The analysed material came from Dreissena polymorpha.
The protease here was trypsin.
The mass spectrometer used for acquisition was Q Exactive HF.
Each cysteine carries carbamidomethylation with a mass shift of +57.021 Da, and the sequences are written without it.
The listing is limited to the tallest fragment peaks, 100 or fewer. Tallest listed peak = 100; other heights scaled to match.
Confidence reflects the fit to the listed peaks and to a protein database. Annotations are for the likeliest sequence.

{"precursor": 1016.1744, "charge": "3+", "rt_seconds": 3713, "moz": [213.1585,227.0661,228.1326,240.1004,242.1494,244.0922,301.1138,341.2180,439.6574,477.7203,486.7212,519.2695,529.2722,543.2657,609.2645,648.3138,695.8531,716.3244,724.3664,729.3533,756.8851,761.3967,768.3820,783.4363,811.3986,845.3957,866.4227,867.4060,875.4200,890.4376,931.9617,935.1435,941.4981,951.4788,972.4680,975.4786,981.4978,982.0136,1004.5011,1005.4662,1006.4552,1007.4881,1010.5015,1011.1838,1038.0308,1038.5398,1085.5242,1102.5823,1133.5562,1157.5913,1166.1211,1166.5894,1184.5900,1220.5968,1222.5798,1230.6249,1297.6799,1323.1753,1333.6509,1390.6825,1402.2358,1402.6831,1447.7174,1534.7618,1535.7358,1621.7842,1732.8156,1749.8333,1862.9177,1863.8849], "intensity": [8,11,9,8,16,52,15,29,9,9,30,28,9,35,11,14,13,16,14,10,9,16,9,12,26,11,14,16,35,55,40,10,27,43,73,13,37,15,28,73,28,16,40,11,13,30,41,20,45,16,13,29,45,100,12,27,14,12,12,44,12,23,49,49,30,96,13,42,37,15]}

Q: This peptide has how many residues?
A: Number of residues: 28.

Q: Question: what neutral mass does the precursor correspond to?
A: 3045.501 Da = 3 × (m/z − 1.00728).

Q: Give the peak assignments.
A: 213.1585 is internal-IV; 227.0661 is b2-NH3; 228.1326 is internal-GGL; 242.1494 is internal-QI; 244.0922 is b2; 301.1138 is b3; 341.2180 is internal-QIV; 477.7203 is b9-H2O²⁺; 486.7212 is b9²⁺; 519.2695 is y4; 543.2657 is b10²⁺; 648.3138 is y5; 695.8531 is y12²⁺; 716.3244 is b7; 724.3664 is y13²⁺; 756.8851 is b14²⁺; 761.3967 is y6; 811.3986 is y15²⁺; 866.4227 is y16-H2O²⁺; 875.4200 is y16²⁺; 890.4376 is y7; 931.9617 is y17²⁺; 935.1435 is y26³⁺; 981.4978 is y18²⁺; 1005.4662 is y8; 1010.5015 is precursor-NH3³⁺; 1038.0308 is y19²⁺; 1038.5398 is y19²⁺ M+1; 1085.5242 is b10; 1133.5562 is y9; 1157.5913 is y21-NH3²⁺; 1166.1211 is y21²⁺; 1166.5894 is b11-H2O; 1184.5900 is b11; 1220.5968 is y10; 1230.6249 is y22²⁺; 1297.6799 is b12; 1323.1753 is y24²⁺; 1390.6825 is y12; 1402.2358 is y26²⁺; 1447.7174 is y13; 1534.7618 is y14; 1621.7842 is y15; 1732.8156 is y16-NH3; 1749.8333 is y16; 1862.9177 is y17

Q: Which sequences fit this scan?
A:
  DQGTGKEQQIVIQSSGGLSKDEIENMVR (confidence 0.99)